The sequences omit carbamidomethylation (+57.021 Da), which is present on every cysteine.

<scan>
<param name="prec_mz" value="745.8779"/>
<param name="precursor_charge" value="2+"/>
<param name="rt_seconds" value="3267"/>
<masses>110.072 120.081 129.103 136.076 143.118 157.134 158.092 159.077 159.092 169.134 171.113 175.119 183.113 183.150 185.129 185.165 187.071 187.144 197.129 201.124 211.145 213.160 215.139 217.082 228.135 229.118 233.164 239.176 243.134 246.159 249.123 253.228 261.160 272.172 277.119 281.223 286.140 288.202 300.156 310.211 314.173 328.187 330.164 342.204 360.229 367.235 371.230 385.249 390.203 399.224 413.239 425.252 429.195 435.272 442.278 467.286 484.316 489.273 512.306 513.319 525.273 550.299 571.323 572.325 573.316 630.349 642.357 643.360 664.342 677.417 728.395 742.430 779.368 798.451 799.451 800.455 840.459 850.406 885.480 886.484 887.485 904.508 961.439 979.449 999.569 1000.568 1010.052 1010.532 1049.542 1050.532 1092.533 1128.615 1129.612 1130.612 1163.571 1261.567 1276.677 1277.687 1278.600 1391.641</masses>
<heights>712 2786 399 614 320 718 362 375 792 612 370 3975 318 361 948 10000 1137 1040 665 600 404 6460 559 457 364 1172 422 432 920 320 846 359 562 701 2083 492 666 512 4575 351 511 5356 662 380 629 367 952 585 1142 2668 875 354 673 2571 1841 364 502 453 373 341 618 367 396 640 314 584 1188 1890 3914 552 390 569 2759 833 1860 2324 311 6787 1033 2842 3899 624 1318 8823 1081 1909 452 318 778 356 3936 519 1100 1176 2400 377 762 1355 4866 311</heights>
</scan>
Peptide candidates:
1) VLDALEADNDFLR 99%
Formula: C65H103N17O23
Backbone bonds with an ion: 11 of 12
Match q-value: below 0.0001
Protein's organism: Frankia alni
Measured neutral mass: 1489.741 Da
Order not shown by the fragments: V1-L2
Matched peaks:
120.081 immonium F
157.134 int. AL-CO
158.092 y(1)-NH3+
159.077 int. DA-CO
175.119 y(1)+
185.129 int. AL
185.165 a(2)+
187.071 int. DA
201.124 int. LD-CO
213.160 b(2)+
215.139 int. LE-CO
229.118 int. LD
233.164 int. FL-CO
243.134 int. LE
261.160 int. FL
288.202 y(2)+
300.156 int. LDA
314.173 int. ALE
328.187 b(3)+
371.230 a(4)+
399.224 b(4)+
413.239 int. LDAL
435.272 y(3)+
484.316 a(5)+
512.306 b(5)+
550.299 y(4)+
664.342 y(5)+
779.368 y(6)+
850.406 y(7)+
961.439 y(8)-H2O+
979.449 y(8)+
1092.533 y(9)+
1163.571 y(10)+
1261.567 y(11)-NH3+
1278.600 y(11)+

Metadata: organism=Frankia alni ACN14a. Proteins were cut into peptides with trypsin. MS instrument: Q Exactive.